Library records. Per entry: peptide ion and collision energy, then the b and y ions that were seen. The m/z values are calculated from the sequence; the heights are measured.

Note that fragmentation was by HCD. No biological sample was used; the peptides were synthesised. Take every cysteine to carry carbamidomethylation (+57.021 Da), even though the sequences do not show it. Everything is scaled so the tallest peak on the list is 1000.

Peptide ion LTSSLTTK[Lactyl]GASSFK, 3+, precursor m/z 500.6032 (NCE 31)
147.113 | 1000 (y_1); 215.139 | 125 (b_2); 270.145 | 69 (y_5(2+)); 294.181 | 56 (y_2); 302.171 | 42 (b_3); 381.213 | 48 (y_3);
389.203 | 44 (b_4); 398.714 | 44 (y_7(2+)); 449.237 | 38 (y_8(2+)); 452.753 | 3 (b_8(2+)); 468.245 | 107 (y_4); 481.264 | 98 (b_9(2+));
499.761 | 11 (y_9(2+)); 502.287 | 42 (b_5); 516.782 | 4 (b_10(2+)); 539.282 | 78 (y_5); 556.303 | 142 (y_10(2+)); 596.304 | 462 (y_6);
603.335 | 36 (b_6); 603.814 | 6 (b_12(2+)); 643.335 | 375 (y_12(2+)); 796.420 | 120 (y_7); 897.468 | 52 (y_8); 904.499 | 5 (b_8);
961.520 | 8 (b_9); 998.515 | 40 (y_9); 1111.599 | 9 (y_10); 1119.589 | 4 (b_11); 1198.631 | 4 (y_11); 1285.663 | 3 (y_12)

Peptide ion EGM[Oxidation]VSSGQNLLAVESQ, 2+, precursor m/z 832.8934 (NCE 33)
147.076 | 634 (y_1); 187.071 | 62 (b_2); 234.108 | 1000 (y_2); 334.107 | 135 (b_3); 363.151 | 135 (y_3); 792.319 | 92 (b_8);
906.362 | 164 (b_9); 1019.446 | 161 (b_10); 1203.567 | 101 (b_12)

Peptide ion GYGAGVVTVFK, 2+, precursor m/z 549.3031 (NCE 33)
147.113 | 221 (y_1); 221.092 | 626 (b_2); 278.114 | 799 (b_3); 294.181 | 448 (y_2); 349.151 | 54 (b_4); 393.250 | 196 (y_3);
406.172 | 20 (b_5); 494.297 | 342 (y_4); 505.241 | 13 (b_6); 520.792 | 10 (y_10(2+)); 593.366 | 424 (y_5); 692.434 | 112 (y_6);
705.357 | 16 (b_8); 749.456 | 646 (y_7); 820.493 | 209 (y_8); 877.514 | 1000 (y_9)

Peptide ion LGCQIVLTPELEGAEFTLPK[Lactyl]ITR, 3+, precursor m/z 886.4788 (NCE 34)
171.113 | 50 (b_2); 175.119 | 249 (y_1); 276.167 | 71 (y_2); 331.143 | 40 (b_3); 343.713 | 108 (y_5(2+)); 389.251 | 47 (y_3);
686.420 | 1000 (y_5); 799.504 | 320 (y_6); 900.551 | 487 (y_7); 1043.575 | 102 (y_18(2+)); 1047.620 | 402 (y_8); 1176.662 | 239 (y_9);
1247.699 | 81 (y_10); 1304.721 | 226 (y_11); 1433.763 | 84 (y_12)